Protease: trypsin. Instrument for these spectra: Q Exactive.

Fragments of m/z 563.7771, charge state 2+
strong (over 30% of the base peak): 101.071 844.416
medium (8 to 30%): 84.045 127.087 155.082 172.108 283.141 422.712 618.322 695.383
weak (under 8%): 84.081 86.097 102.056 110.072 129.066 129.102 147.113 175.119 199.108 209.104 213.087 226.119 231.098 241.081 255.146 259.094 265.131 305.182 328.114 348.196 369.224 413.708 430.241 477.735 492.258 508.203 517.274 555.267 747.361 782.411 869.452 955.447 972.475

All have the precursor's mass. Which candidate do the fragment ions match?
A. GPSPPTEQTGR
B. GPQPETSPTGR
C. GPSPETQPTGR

B: GPQPETSPTGR.

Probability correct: 0.99
Marked peaks: {"imm E-H2O": 84.045, "imm Q": 101.071, "imm E": 102.056, "a2": 127.087, "b2": 155.082, "y1": 175.119, "PT internal": 199.108, "ET-H2O internal": 213.087, "PQ internal": 226.119, "ET internal": 231.098, "a3": 255.146, "b3-H2O": 265.131, "b3": 283.141, "y8-H2O++": 413.708, "y8++": 422.712, "y4": 430.241, "y9-H2O++": 477.735, "y5": 517.274, "parent-NH3++": 555.267, "y6": 618.322, "y7": 747.361, "y8": 844.416, "y9-NH3": 955.447, "y9": 972.475}